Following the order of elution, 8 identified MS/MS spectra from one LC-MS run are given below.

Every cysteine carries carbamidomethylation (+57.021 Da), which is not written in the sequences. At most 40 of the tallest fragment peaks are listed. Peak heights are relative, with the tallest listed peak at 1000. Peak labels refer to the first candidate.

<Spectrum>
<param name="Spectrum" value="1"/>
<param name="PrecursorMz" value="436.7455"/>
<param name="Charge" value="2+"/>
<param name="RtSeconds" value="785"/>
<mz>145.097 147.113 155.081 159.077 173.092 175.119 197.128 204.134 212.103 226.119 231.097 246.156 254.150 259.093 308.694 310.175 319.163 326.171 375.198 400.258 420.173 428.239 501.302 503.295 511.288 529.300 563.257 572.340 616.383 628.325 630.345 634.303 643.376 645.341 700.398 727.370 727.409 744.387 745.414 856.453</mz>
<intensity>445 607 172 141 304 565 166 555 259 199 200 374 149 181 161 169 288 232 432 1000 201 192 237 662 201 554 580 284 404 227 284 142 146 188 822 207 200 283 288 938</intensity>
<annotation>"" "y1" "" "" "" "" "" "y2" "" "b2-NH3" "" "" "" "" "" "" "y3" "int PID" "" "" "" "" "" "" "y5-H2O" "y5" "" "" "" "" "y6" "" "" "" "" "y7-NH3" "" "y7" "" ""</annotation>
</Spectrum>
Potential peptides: {"KNTPIDGK": "high"}
PTMs: none; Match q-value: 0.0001; Protein: Complement component C8 beta chain (C8B, P07358); Location: 540-547

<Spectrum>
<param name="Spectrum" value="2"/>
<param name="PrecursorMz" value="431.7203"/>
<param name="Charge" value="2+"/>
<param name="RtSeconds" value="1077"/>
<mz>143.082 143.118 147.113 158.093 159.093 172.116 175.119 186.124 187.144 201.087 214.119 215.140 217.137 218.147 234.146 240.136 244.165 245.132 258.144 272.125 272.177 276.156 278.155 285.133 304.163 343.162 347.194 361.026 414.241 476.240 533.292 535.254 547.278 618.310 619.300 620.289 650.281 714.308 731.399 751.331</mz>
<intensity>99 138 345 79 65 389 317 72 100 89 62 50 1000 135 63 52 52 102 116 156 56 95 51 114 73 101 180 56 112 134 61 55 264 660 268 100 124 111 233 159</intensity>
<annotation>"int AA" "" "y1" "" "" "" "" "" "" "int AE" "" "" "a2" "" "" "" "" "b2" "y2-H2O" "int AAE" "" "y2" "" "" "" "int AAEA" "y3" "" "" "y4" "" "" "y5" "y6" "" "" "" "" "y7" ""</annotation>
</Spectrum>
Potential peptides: {"MIAAEAEK": "high"}
PTMs: none; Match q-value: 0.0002; Protein: Podocin (NPHS2, Q9NP85); Location: 292-299

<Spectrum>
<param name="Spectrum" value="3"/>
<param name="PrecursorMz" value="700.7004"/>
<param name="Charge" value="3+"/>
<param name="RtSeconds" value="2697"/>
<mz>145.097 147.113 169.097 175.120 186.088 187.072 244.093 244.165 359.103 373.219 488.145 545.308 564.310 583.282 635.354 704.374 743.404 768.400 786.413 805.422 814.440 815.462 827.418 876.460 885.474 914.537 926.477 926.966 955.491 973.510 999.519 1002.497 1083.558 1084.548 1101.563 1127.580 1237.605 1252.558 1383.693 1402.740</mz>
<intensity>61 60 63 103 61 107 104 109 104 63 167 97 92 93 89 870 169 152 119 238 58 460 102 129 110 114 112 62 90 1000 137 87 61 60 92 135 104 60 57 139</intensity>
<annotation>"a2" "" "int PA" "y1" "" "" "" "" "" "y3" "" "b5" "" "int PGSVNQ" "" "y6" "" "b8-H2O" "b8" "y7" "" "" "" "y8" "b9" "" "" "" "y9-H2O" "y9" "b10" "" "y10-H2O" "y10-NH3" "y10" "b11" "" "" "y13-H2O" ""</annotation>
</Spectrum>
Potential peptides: {"TAKPFPGSVNQPATPFSPTR": "high"}
PTMs: none; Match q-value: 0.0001; Protein: Synaptopodin-2 (SYNPO2, Q9UMS6); Location: 588-607

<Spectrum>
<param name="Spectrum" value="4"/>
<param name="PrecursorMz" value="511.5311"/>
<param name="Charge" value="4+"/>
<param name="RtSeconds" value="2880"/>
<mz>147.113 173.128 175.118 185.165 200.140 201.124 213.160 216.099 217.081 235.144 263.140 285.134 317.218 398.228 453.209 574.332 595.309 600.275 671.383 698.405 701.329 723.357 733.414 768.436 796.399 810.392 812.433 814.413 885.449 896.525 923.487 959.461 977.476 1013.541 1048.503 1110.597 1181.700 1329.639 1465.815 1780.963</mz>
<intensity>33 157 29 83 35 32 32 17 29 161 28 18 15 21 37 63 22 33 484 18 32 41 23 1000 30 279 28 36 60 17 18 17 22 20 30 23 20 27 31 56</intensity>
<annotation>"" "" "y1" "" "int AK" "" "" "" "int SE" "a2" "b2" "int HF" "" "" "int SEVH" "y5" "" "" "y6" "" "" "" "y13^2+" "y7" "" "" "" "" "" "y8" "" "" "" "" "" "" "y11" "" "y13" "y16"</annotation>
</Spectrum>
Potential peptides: {"VYSEVHFTLAKPPSVVNR": "fairly high"}
PTMs: none; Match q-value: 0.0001; Protein: Synaptopodin (SYNPO, Q8N3V7); Location: 465-482

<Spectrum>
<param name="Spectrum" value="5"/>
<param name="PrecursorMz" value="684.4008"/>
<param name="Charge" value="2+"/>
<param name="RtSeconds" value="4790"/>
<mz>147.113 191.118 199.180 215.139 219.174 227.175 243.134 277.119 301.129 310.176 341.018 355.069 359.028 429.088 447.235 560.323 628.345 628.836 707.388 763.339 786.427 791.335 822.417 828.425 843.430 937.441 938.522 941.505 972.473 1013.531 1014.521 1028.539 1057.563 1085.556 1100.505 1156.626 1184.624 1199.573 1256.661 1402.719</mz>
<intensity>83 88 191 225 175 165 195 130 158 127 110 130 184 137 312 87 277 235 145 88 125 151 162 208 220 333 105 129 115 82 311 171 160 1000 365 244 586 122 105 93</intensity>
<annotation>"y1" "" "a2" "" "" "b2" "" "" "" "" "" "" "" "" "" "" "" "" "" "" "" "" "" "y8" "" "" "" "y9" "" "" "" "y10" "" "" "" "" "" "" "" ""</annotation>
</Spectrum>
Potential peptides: {"ILLSIGGYLFGSK": "fairly high"}
PTMs: none; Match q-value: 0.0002; Protein: Chitinase-3-like protein 2 (CHI3L2, Q15782); Location: 97-109
Likely co-fragmented peptide: LELVHHGPMAVAFEVYDDFLHYK (4+), giving 243.134: b2; 310.176: y2; 447.235: y3; 560.323: y4; 707.388: y5; 786.427: b7; 822.417: y6; 937.441: y7; 1014.521: b9; 1085.556: b10; 1100.505: y8; 1184.624: b11; 1199.573: y9

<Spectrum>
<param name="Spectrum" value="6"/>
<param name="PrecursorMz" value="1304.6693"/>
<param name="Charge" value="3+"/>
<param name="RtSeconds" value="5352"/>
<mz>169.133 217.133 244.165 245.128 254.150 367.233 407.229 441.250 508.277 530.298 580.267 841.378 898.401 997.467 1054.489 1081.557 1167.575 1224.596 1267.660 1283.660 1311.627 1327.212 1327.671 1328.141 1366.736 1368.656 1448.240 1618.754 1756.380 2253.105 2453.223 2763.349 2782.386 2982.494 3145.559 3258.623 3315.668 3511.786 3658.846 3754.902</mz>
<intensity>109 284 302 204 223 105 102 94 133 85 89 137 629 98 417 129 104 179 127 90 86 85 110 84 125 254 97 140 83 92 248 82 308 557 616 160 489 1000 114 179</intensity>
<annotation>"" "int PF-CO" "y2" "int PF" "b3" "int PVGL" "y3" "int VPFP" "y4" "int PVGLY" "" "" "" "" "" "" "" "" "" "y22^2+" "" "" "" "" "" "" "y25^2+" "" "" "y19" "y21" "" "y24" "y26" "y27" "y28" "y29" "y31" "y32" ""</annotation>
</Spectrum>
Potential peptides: {"GVPFPVGLYSLESISLAENTQDVRDDDIFIITYPK": "fairly high"}
PTMs: none; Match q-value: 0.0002; Protein: Sulfotransferase 2B1 (SULT2B1, O00204); Location: 36-70

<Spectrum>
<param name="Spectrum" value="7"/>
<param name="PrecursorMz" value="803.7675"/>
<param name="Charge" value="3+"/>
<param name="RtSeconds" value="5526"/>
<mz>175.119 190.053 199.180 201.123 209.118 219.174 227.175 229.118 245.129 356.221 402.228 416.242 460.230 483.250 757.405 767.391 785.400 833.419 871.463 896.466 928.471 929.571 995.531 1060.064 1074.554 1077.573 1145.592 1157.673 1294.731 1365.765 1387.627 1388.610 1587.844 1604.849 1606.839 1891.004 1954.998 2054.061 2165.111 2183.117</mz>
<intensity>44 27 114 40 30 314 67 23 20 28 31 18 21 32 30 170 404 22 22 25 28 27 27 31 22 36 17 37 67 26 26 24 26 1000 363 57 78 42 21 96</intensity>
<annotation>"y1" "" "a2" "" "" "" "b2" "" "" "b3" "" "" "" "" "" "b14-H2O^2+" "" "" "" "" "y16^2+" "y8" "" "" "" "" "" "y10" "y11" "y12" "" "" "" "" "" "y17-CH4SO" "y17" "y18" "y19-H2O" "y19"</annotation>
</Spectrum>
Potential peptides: {"LLEVVDDM(ox)LAHDIAQLMVLVR": "fairly high"}
PTMs: oxidation on M8; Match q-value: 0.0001; Protein: EH domain-containing protein 3 (EHD3, Q9NZN3); Location: 378-398

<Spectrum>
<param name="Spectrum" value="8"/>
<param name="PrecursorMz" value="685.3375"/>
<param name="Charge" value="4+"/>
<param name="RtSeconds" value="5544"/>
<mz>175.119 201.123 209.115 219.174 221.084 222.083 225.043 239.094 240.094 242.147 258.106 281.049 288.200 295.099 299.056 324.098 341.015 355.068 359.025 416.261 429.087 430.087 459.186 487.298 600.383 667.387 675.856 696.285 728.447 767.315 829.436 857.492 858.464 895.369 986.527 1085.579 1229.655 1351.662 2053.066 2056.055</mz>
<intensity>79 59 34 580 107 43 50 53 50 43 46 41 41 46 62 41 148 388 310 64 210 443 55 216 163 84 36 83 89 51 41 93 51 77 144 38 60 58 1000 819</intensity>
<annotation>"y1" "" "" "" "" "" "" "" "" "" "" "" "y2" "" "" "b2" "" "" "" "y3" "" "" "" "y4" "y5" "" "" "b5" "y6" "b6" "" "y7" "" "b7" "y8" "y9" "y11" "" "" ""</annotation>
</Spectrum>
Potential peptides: {"YCMQLAQIQEMIGSVEEQLAQLR": "high"}
PTMs: only the fixed ones; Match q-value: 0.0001; Protein: Keratin, type I cytoskeletal 14 (KRT14, P02533); Location: 366-388

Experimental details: This sample is of Homo sapiens origin. Conditions of this sample: material: laser-microdissected glomeruli (FFPE kidney biopsy); clinical group: dense deposit disease. Digestion of the proteins employed trypsin.